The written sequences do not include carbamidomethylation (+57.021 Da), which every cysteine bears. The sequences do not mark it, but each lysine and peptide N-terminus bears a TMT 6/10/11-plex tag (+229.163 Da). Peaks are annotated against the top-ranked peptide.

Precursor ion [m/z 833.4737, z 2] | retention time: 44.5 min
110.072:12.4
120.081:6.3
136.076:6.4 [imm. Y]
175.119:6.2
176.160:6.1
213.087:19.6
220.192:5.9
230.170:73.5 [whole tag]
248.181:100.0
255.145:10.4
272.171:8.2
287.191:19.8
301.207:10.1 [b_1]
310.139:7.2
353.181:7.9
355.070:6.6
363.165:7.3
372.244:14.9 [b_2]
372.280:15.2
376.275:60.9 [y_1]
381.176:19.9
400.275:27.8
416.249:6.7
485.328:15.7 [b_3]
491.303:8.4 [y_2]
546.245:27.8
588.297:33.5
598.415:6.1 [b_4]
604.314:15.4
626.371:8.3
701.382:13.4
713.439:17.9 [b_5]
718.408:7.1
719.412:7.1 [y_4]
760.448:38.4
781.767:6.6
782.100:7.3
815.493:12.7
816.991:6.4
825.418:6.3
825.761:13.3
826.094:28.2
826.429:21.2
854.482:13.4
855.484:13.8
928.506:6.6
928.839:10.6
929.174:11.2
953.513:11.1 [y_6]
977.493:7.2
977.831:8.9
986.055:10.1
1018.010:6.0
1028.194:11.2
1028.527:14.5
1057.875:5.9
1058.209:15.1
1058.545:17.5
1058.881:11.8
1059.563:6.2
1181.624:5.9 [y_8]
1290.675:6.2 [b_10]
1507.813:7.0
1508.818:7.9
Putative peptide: AAILDAYVEDK 90%
Elemental formula: C70[13C]8H126N14[15N]2O23; Theoretical neutral mass: 1664.9391 Da; Intensity explained: 25%; Precursor neutral mass: 1664.933 Da; Specificity: one end was not made by the enzyme; Stretches of unproven order: A6-Y7, V8-E9

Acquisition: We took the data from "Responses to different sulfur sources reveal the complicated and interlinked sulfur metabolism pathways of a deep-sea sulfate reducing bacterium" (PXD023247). Sample species: Oceanidesulfovibrio marinus. Sample conditions: run type: fraction series; strain: CS1; material: cells. Cleaved with trypsin. Data were collected with HCD fragmentation on Q Exactive Plus.